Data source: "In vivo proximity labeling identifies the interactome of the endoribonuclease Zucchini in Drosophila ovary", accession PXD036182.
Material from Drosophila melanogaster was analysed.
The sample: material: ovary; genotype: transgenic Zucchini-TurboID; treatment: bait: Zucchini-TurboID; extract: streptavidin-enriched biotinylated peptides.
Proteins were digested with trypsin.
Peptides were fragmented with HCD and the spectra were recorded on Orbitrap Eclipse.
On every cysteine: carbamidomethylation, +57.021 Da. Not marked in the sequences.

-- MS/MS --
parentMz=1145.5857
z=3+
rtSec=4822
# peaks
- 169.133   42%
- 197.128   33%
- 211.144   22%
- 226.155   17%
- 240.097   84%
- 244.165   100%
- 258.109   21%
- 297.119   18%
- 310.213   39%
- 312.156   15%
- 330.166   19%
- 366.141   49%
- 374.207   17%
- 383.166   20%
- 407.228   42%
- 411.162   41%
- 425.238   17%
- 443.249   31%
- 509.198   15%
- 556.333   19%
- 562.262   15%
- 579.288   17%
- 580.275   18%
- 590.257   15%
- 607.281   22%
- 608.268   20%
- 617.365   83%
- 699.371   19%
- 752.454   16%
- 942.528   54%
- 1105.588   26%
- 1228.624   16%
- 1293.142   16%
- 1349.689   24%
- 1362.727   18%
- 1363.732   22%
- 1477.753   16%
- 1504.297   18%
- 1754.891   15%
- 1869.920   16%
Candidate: EQGNPVLIESLIICDYLDEKYPEVPLYPK, very likely, 90%
Elemental formula: C158H244N34O49S | Theoretical neutral mass: 3433.7367 Da | Explained intensity: 74% | Precursor neutral mass: 3433.735 Da | Residues whose order the peaks leave open: E1-Q2, G3-L17, E19-K20, P22-V24, P25-L26, P28-K29
Annotated peaks: 244.17 -> y2, 407.23 -> y3, 617.37 -> y5, 942.53 -> y8, 1105.59 -> y9, 1362.73 -> y11, 1477.75 -> y12, 258.11 -> b2, 226.16 -> y2-H2O, 240.10 -> b2-H2O, 297.12 -> b3-H2O, 411.16 -> b4-H2O, 509.20 -> b5-NH3, 607.28 -> b6-H2O, 608.27 -> b6-NH3, 169.13 -> internal-PV-CO, 197.13 -> internal-PV, 211.14 -> internal-PL, 310.21 -> internal-PVL, 312.16 -> internal-IES-H2O, 330.17 -> internal-IES, 374.21 -> internal-PLY, 443.25 -> internal-LIES, 699.37 -> internal-PEVPLY, 1363.73 -> y11 13C